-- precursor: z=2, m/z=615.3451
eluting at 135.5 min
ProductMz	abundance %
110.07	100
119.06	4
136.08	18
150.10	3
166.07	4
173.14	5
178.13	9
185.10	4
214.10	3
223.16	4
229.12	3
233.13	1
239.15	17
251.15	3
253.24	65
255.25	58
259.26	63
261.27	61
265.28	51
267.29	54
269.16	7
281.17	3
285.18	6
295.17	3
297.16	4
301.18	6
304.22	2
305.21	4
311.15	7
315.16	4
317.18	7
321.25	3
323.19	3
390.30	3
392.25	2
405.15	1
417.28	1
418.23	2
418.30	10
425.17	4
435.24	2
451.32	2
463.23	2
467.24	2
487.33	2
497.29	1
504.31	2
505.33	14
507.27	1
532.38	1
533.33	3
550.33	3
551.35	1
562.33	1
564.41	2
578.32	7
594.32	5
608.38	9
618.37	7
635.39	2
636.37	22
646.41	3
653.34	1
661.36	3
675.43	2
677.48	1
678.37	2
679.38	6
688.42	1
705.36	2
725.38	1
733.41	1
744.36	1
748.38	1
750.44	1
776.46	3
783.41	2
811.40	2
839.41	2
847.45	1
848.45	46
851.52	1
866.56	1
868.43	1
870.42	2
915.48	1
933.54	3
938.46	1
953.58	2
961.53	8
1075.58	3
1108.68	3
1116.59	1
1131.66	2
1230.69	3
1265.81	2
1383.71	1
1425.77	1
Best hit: [+304.2071]-ISMPDLHL
Estimated probability: 98%
Mods: a TMTpro tag on the N-terminus; Molecular formula: C49[13C]7H93N11[15N]2O15S; Bonds covered: 5 of 7; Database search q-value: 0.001; Measured neutral mass: 1228.676 Da; Specificity: one end was not made by the enzyme; Residues whose order the peaks leave open: P4-D5, H7-L8
Interpreted peaks: 110.07 [Imm-H] | 251.15 [y2-H2O] | 269.16 [y2] | 305.21 [cleaved tag] | 390.30 [a1] | 418.30 [b1] | 505.33 [b2] | 594.32 [y5] | 608.38 [a3] | 636.37 [b3] | 848.45 [b5] | 933.54 [a6] | 961.53 [b6]

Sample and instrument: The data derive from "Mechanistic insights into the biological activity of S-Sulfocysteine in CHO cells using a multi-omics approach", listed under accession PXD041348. Organism of origin: Cricetulus griseus. Sample conditions: run type: fraction series; strain: CHO-K1 GS; material: cells; extract: tryptic peptides, high pH reversed-phase fraction; fraction: fraction 3. Protease: trypsin. Acquisition was done on timsTOF Pro.